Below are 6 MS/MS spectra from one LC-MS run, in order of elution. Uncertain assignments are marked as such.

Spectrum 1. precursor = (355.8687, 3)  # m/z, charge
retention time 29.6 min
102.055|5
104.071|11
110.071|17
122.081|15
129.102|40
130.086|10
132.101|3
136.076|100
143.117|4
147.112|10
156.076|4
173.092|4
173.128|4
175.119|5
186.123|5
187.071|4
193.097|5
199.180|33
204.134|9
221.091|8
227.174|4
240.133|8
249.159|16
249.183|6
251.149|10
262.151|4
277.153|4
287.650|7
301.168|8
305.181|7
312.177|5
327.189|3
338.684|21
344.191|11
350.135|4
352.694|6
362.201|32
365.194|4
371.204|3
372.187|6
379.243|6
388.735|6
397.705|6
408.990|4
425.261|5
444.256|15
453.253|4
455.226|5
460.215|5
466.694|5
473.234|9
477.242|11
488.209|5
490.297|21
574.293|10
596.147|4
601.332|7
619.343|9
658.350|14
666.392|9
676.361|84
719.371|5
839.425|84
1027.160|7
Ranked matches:
* LLYGEKGTGK 99%
Share of listed intensity explained: 70% | Species: Homo sapiens
Matched peaks:
* 147.112 = y1 +K
* 204.134 = y2 +G
* 305.181 = y3 +T
* 362.201 = y4 +G
* 490.297 = y5 +K
* 619.343 = y6 +E
* 676.361 = y7 +G
* 338.684 = y7++
* 839.425 = y8 +Y
* 227.174 = b2 +LL
* 129.102 = y1-H2O
* 130.086 = y1-NH3
* 186.123 = y2-H2O
* 344.191 = y4-H2O
* 173.092 = y4-NH3++
* 601.332 = y6-H2O
* 301.168 = y6-H2O++
* 658.350 = y7-H2O
* 199.180 = a2
* 187.071 = internal GE
* 193.097 = internal YG-CO
* 221.091 = internal YG
* 249.159 = internal LY-CO
* 277.153 = internal LY
* 350.135 = internal YGE
* 372.187 = internal GEKG
* 102.055 = imm(E)
* 136.076 = imm(Y)

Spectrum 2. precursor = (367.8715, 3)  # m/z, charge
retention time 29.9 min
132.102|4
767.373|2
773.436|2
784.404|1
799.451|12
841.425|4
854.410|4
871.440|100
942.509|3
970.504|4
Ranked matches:
* SPRTRTGDVL 60%
* anything else 40%
Matched peaks:
* 132.102 = y1 +L
* 871.440 = b8
* 970.504 = b9 +V
* 854.410 = b8-NH3
* 942.509 = a9

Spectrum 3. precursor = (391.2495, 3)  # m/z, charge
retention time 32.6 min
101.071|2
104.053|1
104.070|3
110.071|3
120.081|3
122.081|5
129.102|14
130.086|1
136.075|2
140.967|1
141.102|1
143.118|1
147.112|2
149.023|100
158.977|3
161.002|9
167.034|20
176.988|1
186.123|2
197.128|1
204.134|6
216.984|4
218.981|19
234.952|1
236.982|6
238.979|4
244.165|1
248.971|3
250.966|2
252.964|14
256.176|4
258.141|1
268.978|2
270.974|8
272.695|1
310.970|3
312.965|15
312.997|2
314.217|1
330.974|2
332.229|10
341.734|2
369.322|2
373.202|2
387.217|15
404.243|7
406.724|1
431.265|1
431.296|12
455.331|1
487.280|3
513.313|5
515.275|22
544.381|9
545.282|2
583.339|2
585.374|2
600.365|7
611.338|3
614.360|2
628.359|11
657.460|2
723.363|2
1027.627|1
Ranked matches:
* RVMQIIVKGK 99%
Share of listed intensity explained: 34% | Species: Homo sapiens
Matched peaks:
* 147.112 = y1 +K
* 204.134 = y2 +G
* 332.229 = y3 +K
* 431.296 = y4 +V
* 544.381 = y5 +I
* 272.695 = y5++
* 657.460 = y6 +I
* 256.176 = b2 +RV
* 387.217 = b3 +M
* 515.275 = b4 +Q
* 258.141 = b4++
* 628.359 = b5 +I
* 513.313 = b9++
* 129.102 = y1-H2O
* 130.086 = y1-NH3
* 186.123 = y2-H2O
* 314.217 = y3-H2O
* 120.081 = b2-NH3++
* 611.338 = b5-NH3
* 487.280 = a4
* 600.365 = a5
* 101.071 = imm(Q)
* 104.053 = imm(M)

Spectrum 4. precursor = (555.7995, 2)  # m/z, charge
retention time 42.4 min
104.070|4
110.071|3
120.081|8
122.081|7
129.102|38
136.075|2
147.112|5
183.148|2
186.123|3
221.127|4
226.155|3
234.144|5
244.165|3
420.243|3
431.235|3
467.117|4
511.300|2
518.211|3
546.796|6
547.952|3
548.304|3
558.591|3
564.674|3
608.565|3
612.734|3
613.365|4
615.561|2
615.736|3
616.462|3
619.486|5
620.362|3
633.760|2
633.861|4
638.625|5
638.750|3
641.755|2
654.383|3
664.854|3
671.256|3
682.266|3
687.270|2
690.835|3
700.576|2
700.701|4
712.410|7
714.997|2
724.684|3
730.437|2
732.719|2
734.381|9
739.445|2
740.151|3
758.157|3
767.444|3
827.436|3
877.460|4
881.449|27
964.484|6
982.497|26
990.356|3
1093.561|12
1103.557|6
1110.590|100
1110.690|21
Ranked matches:
* KTFWQSVSK 99%
Share of listed intensity explained: 56% | Species: Homo sapiens
Matched peaks:
* 147.112 = y1 +K
* 234.144 = y2 +S
* 420.243 = y4 +SV
* 548.304 = y5 +Q
* 734.381 = y6 +W
* 881.449 = y7 +F
* 982.497 = y8 +T
* 877.460 = b7
* 964.484 = b8 +S
* 129.102 = y1-H2O
* 546.796 = precursor-H2O++
* 1110.590 = precursor
* 120.081 = imm(F)

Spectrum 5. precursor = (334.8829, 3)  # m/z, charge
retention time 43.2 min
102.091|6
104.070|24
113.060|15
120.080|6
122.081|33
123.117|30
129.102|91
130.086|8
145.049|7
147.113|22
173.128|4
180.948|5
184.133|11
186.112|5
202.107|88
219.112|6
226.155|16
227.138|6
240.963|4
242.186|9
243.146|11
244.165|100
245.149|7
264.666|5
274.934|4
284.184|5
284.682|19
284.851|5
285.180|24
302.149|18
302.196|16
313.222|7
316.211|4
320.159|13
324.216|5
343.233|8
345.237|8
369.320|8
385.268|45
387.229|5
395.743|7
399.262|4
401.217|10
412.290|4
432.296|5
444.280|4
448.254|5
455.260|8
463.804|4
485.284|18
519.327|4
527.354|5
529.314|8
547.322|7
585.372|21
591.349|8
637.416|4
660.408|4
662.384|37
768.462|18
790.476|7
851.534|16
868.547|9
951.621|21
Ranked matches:
* VLKAFTVPK 99%
Share of listed intensity explained: 40% | Species: Homo sapiens
Matched peaks:
* 147.113 = y1 +K
* 244.165 = y2 +P
* 343.233 = y3 +V
* 444.280 = y4 +T
* 591.349 = y5 +F
* 662.384 = y6 +A
* 790.476 = y7 +K
* 395.743 = y7++
* 412.290 = b4
* 660.408 = b6 +FT
* 129.102 = y1-H2O
* 130.086 = y1-NH3
* 226.155 = y2-H2O
* 227.138 = y2-NH3
* 387.229 = y7-NH3++
* 302.149 = internal AFT-H2O
* 313.222 = internal LKA
* 320.159 = internal AFT
* 448.254 = internal KAFT
* 120.080 = imm(F)

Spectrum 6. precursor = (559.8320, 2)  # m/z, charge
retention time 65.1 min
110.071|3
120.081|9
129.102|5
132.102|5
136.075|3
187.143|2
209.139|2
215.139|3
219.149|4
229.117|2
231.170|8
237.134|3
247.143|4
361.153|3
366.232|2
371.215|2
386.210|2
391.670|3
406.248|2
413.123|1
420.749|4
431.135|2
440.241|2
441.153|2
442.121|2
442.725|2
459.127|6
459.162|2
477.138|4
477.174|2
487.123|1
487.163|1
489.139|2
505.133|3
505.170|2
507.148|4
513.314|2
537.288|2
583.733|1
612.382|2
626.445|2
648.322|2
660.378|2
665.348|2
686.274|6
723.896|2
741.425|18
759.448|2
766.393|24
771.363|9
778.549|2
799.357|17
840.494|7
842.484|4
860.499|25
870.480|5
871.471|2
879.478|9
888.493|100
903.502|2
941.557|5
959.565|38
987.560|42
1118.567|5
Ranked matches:
* KRLDVEFVL 98%
Share of listed intensity explained: 60% | Species: Homo sapiens
Matched peaks:
* 132.102 = y1 +L
* 231.170 = y2 +V
* 513.314 = b4
* 612.382 = b5 +V
* 741.425 = b6 +E
* 371.215 = b6++
* 888.493 = b7 +F
* 987.560 = b8 +V
* 870.480 = b7-H2O
* 871.471 = b7-NH3
* 860.499 = a7
* 959.565 = a8
* 219.149 = internal FV-CO
* 229.117 = internal LD
* 247.143 = internal FV
* 120.081 = imm(F)

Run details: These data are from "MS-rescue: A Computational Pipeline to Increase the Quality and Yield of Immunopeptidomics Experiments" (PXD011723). This one is from Homo sapiens. Immunopeptidomics of the Jurkat T-cell leukemia line, in which HLA class I peptides were isolated after cell lysis with different detergents at concentrations above or below their critical micelle concentration. The data serve to test a computational pipeline that refines peptide-spectrum assignment using the HLA allele binding specificities of the cell line. Detergent lysis, W6/32 anti-HLA class I immunoprecipitation, acid elution, reversed-phase prefractionation pooled into two fractions (odd/even), nano-UPLC-MS/MS on Orbitrap Fusion Lumos, unspecific cleavage, label-free. No digest: the peptides were measured without adding a protease. Acquisition was done on Orbitrap Fusion Lumos.